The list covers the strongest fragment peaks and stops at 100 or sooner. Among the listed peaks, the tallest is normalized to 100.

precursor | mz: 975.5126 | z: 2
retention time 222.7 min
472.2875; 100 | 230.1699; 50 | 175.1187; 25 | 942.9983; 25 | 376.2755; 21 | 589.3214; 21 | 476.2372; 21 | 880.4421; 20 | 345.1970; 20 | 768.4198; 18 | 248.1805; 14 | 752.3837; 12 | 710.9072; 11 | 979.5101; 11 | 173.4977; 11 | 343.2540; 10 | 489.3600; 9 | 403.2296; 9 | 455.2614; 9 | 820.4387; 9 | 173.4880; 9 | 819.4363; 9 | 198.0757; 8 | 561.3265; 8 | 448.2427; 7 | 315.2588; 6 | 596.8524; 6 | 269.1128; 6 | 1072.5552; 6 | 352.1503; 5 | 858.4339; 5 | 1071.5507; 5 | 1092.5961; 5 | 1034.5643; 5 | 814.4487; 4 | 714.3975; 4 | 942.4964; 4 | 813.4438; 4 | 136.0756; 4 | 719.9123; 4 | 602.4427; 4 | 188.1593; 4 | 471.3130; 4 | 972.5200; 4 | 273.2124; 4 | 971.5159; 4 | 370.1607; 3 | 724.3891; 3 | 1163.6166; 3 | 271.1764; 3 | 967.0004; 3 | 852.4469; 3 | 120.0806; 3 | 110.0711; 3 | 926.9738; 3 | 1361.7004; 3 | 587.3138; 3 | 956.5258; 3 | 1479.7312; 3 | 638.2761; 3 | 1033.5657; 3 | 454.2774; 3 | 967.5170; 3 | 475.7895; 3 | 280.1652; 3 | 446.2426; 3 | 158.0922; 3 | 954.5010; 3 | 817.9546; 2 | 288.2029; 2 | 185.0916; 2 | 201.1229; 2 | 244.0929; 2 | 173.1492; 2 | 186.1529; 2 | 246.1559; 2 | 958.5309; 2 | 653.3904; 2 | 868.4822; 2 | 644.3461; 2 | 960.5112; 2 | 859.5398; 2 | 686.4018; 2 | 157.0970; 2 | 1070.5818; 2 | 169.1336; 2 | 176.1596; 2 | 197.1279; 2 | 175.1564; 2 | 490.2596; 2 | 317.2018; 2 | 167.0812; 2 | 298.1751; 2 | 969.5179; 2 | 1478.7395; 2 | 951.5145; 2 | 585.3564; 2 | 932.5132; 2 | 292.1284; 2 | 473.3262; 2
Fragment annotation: {"y1 +R": 175.1187, "y2 +L": 288.2029, "y4 +PS": 472.2875, "y5 +D": 587.3138, "y8 +AAE": 858.4339, "y9 +L": 971.5159, "y10 +V": 1070.5818, "y12 +YQ": 1361.7004, "b1 +(tmt)-D": 345.1970, "b2 +M": 476.2372, "b3 +I": 589.3214, "b4 +Y": 752.3837, "b5 +Q": 880.4421, "b6 +V": 979.5101, "b7 +L": 1092.5961, "b11": 1478.7395, "y1-NH3": 158.0922, "y2-NH3": 271.1764, "y4-H2O": 454.2774, "y4-NH3": 455.2614, "a1": 317.2018, "a2": 448.2427, "a3": 561.3265, "a4": 724.3891, "a5": 852.4469, "a6": 951.5145, "precursor-NH3++": 967.0004, "int(PS-CO)": 157.0970, "int(PS-H2O)": 167.0812, "int(PS)": 185.0916, "int(SL)": 201.1229, "int(PSL-H2O)": 280.1652, "int(YQ)": 292.1284, "int(PSL)": 298.1751, "imm(Y)": 136.0756, "whole tag": 230.1699, "y9 isotope": 972.5200, "b11 isotope": 1479.7312}
Proposed sequence: (tmt)-DMIYQVLAAEDPSLR
Probability: 99%
Modified residues: a TMT 6/10/11-plex tag on the N-terminus | Molecular formula: C83[13C]4H141N20[15N]O27S | Theoretical neutral mass: 1949.0131 Da | Precursor error: -1.3 ppm

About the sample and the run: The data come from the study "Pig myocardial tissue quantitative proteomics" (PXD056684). The sample was sourced from Sus scrofa domesticus. Sample conditions: strain: Large White; material: myocardial tissue. The peptides result from digestion with trypsin. How were the spectra acquired? On Orbitrap Fusion, using HCD.